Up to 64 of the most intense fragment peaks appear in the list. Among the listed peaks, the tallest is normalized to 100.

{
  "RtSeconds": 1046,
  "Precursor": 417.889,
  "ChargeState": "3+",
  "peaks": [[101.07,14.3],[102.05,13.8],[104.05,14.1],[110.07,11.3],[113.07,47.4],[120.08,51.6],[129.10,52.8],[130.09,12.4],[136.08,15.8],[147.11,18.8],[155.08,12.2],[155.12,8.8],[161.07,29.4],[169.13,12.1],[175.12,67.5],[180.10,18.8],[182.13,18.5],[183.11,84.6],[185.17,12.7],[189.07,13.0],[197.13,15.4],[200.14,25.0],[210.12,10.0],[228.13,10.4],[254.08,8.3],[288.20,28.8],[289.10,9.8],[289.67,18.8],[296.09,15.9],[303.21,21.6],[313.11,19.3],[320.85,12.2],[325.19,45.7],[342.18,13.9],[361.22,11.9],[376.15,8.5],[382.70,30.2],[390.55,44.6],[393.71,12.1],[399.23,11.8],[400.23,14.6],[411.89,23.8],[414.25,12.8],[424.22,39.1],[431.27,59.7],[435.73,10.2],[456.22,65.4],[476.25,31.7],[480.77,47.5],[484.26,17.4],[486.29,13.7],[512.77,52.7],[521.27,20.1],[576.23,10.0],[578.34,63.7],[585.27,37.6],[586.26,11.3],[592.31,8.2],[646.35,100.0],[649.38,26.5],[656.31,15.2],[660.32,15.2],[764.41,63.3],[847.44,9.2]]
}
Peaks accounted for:
101.07	a(1)
104.05	M immonium
120.08	F immonium
175.12	y(1)
200.14	a(2)
210.12	b(2)-H2O
228.13	b(2)
289.67	y(4)^2
303.21	y(2)
325.19	y(5)^2
342.18	y(8)^3
376.15	internal LM(+15.99)D
382.70	y(6)^2
411.89	precursor-H2O^3
414.25	y(3)-NH3
424.22	y(7)-CH4SO^2
431.27	y(3)
456.22	y(7)^2
480.77	y(8)-CH4SO^2
512.77	y(8)^2
578.34	y(4)
585.27	b(5)-H2O
649.38	y(5)
656.31	b(6)-H2O
764.41	y(6)
847.44	y(7)-CH4SO
Proposed sequence: QVLM(+15.99)DAFQKR
Match confidence: very strong
Mods: oxidation on M4 | Monoisotopic mass: 1250.6441 Da | Intensity explained: 51% | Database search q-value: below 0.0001 | Observed mass: 1250.645 Da

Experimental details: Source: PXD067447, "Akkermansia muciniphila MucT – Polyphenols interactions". Sample origin: Akkermansia muciniphila ATCC BAA-835. Recorded for this sample: strain: MucT (ATCC BAA-835); material: cells; medium: basal medium; treatment: vehicle control; time: 21 h. The peptides come from proteins digested with trypsin. Spectra were recorded on Orbitrap Exploris 480 using HCD fragmentation.